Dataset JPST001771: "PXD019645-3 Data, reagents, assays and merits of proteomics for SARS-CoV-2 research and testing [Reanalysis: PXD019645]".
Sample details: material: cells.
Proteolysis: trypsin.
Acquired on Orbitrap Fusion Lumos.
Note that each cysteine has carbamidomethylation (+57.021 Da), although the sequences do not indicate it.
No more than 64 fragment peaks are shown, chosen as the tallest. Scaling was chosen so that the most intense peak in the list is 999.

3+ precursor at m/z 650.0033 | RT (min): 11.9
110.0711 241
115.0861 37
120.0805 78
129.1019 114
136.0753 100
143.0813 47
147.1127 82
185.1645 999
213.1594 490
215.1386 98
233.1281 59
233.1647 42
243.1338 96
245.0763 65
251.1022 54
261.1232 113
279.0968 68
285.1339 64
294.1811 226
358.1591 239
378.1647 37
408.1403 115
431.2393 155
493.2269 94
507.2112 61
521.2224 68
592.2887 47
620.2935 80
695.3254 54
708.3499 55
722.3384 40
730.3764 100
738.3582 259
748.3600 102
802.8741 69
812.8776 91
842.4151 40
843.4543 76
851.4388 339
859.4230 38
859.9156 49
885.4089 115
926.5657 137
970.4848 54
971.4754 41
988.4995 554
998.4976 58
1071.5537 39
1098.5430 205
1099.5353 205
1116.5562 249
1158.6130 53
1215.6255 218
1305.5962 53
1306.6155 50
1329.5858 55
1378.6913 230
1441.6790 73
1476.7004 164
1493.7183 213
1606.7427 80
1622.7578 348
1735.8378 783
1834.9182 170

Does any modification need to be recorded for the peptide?
None.

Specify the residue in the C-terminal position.
K = lysine.

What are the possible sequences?
IVIEDYVQHLSGYHFK (0.99)

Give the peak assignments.
185.1645 a2, 1735.8378 y14, 988.4995 y8, 213.1594 b2, 1622.7578 y13, 851.4388 y7, 738.3582 y6, 1116.5562 y9, 110.0711 Imm-H, 358.1591 internal-IED, 1378.6913 y11, 294.1811 y2, 1215.6255 y10, 1493.7183 y12, 1098.5430 y9-18, 1099.5353 y9-17, 1834.9182 y15, 1476.7004 y12-17, 431.2393 y3, 408.1403 internal-EDY, 129.1019 y1-18, 136.0753 Imm-Y, 215.1386 internal-IE-28, 243.1338 internal-IE, 147.1127 y1, 120.0805 Imm-F, 802.8741 y13-18^2, 279.0968 internal-DY, 521.2224 internal-IEDY, 245.0763 internal-ED, 285.1339 internal-HF, 507.2112 internal-EDYV, 251.1022 internal-DY-28, 970.4848 y8-18, 859.9156 y14-17^2, 971.4754 y8-17, 859.4230 y14-18^2, 378.1647 internal-DYV

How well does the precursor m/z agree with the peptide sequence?
Calculation gives m/z 650.0036, hence an error of -0.5 ppm.